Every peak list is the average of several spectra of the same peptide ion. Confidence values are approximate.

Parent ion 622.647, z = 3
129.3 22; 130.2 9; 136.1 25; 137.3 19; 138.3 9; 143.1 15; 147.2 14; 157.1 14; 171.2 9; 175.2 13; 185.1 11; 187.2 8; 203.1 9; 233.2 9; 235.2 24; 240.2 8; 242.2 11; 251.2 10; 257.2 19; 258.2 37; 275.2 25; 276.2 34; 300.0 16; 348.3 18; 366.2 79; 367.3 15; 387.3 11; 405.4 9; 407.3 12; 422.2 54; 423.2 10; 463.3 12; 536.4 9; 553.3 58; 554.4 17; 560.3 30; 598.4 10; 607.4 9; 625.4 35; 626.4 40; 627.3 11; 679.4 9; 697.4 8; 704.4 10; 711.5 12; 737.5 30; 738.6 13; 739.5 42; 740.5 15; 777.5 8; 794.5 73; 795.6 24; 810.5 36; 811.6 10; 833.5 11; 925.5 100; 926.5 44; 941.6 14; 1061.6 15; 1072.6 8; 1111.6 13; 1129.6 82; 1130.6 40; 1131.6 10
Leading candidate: DLHPYLADFGLAMFQK (very high)
Mods: none | Chemical formula: C88H128N20O23S | Theoretical neutral mass: 1864.9182 Da | Backbone bonds with an ion: 11 of 15 | Stretches of unproven order: D1-H3, P4-Y5, L11-A12
Peak assignments:
129.3 22 <?>; 130.2 9 <?>; 136.1 25 <imm. Y>; 137.3 19 <?>; 138.3 9 <?>; 143.1 15 <?>; 147.2 14 <y1>; 157.1 14 <?>; 171.2 9 <?>; 175.2 13 <?>; 185.1 11 <?>; 187.2 8 <?>; 203.1 9 <?>; 233.2 9 <?>; 235.2 24 <?>; 240.2 8 <?>; 242.2 11 <?>; 251.2 10 <?>; 257.2 19 <y2-H2O>; 258.2 37 <?>; 275.2 25 <y2>; 276.2 34 <?>; 300.0 16 <?>; 348.3 18 <b3-H2O>; 366.2 79 <b3>; 367.3 15 <b3 isotope>; 387.3 11 <?>; 405.4 9 <?>; 407.3 12 <?>; 422.2 54 <y3>; 423.2 10 <y3 isotope>; 463.3 12 <b4 or b8++>; 536.4 9 <?>; 553.3 58 <y4>; 554.4 17 <y4 isotope>; 560.3 30 <?>; 598.4 10 <a5>; 607.4 9 <?>; 625.4 35 <?>; 626.4 40 <b5>; 627.3 11 <b5 isotope>; 679.4 9 <?>; 697.4 8 <?>; 704.4 10 <?>; 711.5 12 <a6>; 737.5 30 <y6>; 738.6 13 <y6 isotope>; 739.5 42 <b6>; 740.5 15 <b6 isotope>; 777.5 8 <y7-NH3>; 794.5 73 <y7>; 795.6 24 <y7 isotope>; 810.5 36 <b7>; 811.6 10 <b7 isotope>; 833.5 11 <?>; 925.5 100 <b8>; 926.5 44 <b8 isotope>; 941.6 14 <y8>; 1061.6 15 <?>; 1072.6 8 <b9>; 1111.6 13 <b10-H2O>; 1129.6 82 <b10>; 1130.6 40 <b10 isotope>; 1131.6 10 <?>

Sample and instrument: The sample was prepared from Zea mays. Fragmentation: HCD. Low-resolution MS/MS; allow 0.5 m/z on fragment masses.